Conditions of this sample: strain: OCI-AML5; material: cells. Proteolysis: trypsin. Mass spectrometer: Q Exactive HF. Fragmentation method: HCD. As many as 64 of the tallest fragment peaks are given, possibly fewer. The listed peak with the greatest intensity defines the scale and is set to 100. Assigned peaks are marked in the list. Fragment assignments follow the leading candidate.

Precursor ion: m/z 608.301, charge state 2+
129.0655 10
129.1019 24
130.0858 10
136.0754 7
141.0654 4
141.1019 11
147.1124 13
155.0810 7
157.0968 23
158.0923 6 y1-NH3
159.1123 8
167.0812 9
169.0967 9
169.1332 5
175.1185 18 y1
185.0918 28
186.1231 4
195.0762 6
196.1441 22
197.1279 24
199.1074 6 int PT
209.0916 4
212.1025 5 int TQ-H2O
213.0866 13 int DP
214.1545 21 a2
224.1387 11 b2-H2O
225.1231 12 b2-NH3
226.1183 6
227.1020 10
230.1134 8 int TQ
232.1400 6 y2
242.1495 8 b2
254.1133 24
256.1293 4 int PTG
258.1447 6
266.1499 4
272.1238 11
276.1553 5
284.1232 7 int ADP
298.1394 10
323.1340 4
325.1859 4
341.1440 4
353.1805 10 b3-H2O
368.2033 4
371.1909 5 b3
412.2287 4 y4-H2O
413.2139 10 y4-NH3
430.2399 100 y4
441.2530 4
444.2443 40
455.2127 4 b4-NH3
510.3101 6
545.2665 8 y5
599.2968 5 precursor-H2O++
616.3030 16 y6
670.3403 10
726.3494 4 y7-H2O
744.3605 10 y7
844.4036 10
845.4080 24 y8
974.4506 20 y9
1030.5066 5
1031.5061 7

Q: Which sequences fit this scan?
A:
1. QLETQADPTGR: near certain
Apparently also in the isolation window: SPSVSSPEPAEK (2+), giving 147.1124 -> y1, 185.0918 -> b2, 272.1238 -> b3, 276.1553 -> y2, 444.2443 -> y4, 670.3403 -> y6, 844.4036 -> y8, 1030.5066 -> y10